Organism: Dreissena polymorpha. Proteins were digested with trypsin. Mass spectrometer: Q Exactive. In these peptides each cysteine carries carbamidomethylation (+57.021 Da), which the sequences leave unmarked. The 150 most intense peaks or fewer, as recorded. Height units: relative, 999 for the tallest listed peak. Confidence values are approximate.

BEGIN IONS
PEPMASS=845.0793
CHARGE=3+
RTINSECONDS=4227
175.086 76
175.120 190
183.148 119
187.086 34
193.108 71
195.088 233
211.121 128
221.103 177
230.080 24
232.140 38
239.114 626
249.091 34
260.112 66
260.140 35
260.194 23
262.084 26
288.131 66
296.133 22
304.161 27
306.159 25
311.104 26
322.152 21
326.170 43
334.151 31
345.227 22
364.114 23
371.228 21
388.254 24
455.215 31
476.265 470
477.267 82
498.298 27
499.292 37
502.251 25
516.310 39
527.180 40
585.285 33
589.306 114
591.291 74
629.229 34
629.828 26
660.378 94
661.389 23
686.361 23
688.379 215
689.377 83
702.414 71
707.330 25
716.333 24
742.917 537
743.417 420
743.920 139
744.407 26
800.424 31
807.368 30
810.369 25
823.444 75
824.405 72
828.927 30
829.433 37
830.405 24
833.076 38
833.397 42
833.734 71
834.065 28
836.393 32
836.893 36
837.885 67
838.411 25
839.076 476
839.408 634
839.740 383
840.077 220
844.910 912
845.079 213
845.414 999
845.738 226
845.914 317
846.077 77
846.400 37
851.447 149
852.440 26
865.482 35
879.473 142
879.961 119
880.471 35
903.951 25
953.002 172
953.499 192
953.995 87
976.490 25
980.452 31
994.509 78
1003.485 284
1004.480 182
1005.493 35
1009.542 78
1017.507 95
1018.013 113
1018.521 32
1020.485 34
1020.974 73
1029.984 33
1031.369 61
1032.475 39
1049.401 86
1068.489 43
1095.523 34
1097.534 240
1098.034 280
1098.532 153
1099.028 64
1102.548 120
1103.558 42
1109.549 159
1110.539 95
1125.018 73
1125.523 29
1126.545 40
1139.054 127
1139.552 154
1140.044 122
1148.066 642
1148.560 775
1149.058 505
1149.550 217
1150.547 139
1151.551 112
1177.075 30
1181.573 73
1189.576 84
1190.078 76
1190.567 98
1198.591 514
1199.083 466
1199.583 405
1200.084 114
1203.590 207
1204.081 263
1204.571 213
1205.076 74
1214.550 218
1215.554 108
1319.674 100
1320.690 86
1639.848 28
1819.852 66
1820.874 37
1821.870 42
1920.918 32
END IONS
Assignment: HTTCEFTGDILRVPVSEDMLGR [0.99]
Modifications: only the fixed ones
Elemental formula: C107H173N31O36S2
Theoretical neutral mass: 2532.2101 Da
Backbone bonds with an ion: 19 of 21
Organism: Dreissena polymorpha
Precursor neutral mass: 2532.216 Da
Ions assigned: 1148.560 is y20 2+ isotope | 1148.066 is y20 2+ | 839.408 is precursor-H2O 3+ isotope | 239.114 is b2 | 742.917 is y13 2+ | 1198.591 is y21 2+ | 1149.058 is y20 2+ 2nd isotope | 839.076 is precursor-H2O 3+ | 476.265 is y4 | 1199.083 is y21 2+ isotope | 743.417 is y13 2+ isotope | 1199.583 is y21 2+ 2nd isotope | 839.740 is precursor-H2O 3+ 2nd isotope | 1003.485 is y9 | 1098.034 is y19 2+ isotope | 1097.534 is y19 2+ | 840.077 is precursor-H2O 3+ 3rd isotope | 1149.550 is y20 2+ 3rd isotope | 845.079 is precursor 3+ | 953.499 is y17 2+ isotope | 175.120 is y1 | 1004.480 is y9 isotope | 221.103 is b2-H2O | 953.002 is y17 2+ | 1139.552 is y20-H2O 2+ isotope | 1098.532 is y19 2+ 2nd isotope | 879.473 is y16 2+ | 743.920 is y13 2+ 2nd isotope | 211.121 is a2 | 1139.054 is y20-H2O 2+ | 1102.548 is y10 | 1200.084 is y21 2+ 3rd isotope | 1018.013 is y18 2+ isotope | 1017.507 is y18 2+ | 953.995 is y17 2+ 2nd isotope | 1049.401 is b9 | 1189.576 is y21-H2O 2+ | 477.267 is y4 isotope | 1190.078 is y21-H2O 2+ isotope | 591.291 is y5 | 1020.974 is b18-NH3 2+ | 1099.028 is y19 2+ 3rd isotope | 1031.369 is b9-H2O | 1103.558 is y10 isotope | 232.140 is y2 | 829.433 is y15 2+ isotope | 629.229 is b5 | 1020.485 is b18-H2O 2+ | 1018.521 is y18 2+ 2nd isotope | 800.424 is y14 2+ | 807.368 is y7 | 828.927 is y15 2+ | 1639.848 is y15-NH3 | 262.084 is int TC | 629.828 is y11 2+ | 707.330 is b12-H2O 2+ | 502.251 is y9 2+ | 716.333 is b12 2+ | 686.361 is y12 2+ | 345.227 is y3 | 322.152 is b3-H2O
Probably mixed in: RGFEVVYM(ox)TDPIDEYSVQQLK, charge 3, m/z 845.08; its peaks: 260.194 is y2 | 388.254 is y3 | 516.310 is y4 | 589.306 is b5 | 688.379 is b6 | 702.414 is y6 | 865.482 is y7 | 1109.549 is y9 | 1214.550 is b10 | 1319.674 is y11